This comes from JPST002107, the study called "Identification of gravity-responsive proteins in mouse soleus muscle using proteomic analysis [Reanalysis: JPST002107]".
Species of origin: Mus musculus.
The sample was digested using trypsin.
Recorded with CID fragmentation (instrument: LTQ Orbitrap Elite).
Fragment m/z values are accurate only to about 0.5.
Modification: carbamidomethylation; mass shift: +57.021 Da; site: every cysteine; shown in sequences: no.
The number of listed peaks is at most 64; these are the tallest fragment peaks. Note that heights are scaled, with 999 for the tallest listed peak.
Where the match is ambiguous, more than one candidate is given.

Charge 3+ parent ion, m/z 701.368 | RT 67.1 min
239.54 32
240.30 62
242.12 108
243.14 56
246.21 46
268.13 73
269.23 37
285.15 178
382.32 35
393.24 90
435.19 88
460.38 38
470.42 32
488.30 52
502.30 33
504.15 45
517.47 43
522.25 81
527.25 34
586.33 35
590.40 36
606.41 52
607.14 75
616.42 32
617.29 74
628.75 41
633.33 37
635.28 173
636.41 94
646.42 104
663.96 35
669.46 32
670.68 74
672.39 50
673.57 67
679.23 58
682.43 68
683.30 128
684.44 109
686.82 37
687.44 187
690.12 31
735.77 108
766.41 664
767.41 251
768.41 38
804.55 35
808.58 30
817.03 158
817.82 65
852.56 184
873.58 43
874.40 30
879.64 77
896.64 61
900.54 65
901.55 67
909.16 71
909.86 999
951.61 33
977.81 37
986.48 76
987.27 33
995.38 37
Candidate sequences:
1) IK[+43.0058]NAYEESLDHLETLKR: possible, 60%
2) [+43.0058]-IKNAYEESLDHLETLKR: unlikely, 30%
Peak identities, assuming the first: 517.47 y4; 646.42 y5 +E; 896.64 y7 +HL; 606.41 y10^2+ +SLD; 735.77 y12^2+ +EE; 817.03 y13^2+ +Y; 852.56 y14^2+ +A; 909.86 y15^2+ +N; 285.15 b2 +IK[+43.0058]; 633.33 b5 +NAY; 672.39 b11^2+